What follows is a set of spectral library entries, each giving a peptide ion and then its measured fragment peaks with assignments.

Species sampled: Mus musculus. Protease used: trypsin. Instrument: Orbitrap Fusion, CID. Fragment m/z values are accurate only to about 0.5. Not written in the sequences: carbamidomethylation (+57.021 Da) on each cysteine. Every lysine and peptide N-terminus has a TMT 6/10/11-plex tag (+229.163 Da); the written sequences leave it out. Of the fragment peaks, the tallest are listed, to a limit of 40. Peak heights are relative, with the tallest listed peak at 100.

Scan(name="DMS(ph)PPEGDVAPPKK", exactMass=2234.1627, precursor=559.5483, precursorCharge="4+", productMz=np.array([309.96, 420.98, 434.85, 463.46, 464.45, 465.57, 467.97, 483.62, 484.45, 500.22, 511.97, 520.93, 527.17, 530.71, 531.82, 535.23, 536.17, 536.79, 540.55, 545.24, 549.31, 550.09, 551.09, 566.45, 570.12, 570.75, 571.47, 596.54, 605.80, 607.09, 610.23, 619.27, 620.20, 635.67, 646.32, 651.77, 654.53, 655.44, 699.97, 701.87]), i=np.array([12, 2, 9, 4, 91, 5, 3, 2, 2, 56, 2, 14, 7, 13, 4, 100, 3, 3, 3, 4, 5, 4, 2, 3, 6, 5, 2, 2, 16, 5, 3, 20, 14, 16, 4, 3, 15, 24, 2, 2]), label=["", "", "b6-H3PO4++", "", "y4++", "", "", "", "", "y5++", "", "b8-H3PO4++", "", "", "", "precursor-H3PO4++++", "", "", "", "b3-H3PO4+", "", "", "", "", "", "", "", "", "b10-H3PO4++", "", "", "b9++", "", "y8++", "", "", "b11-H3PO4++", "", "y9++", ""])
Confidence: 99%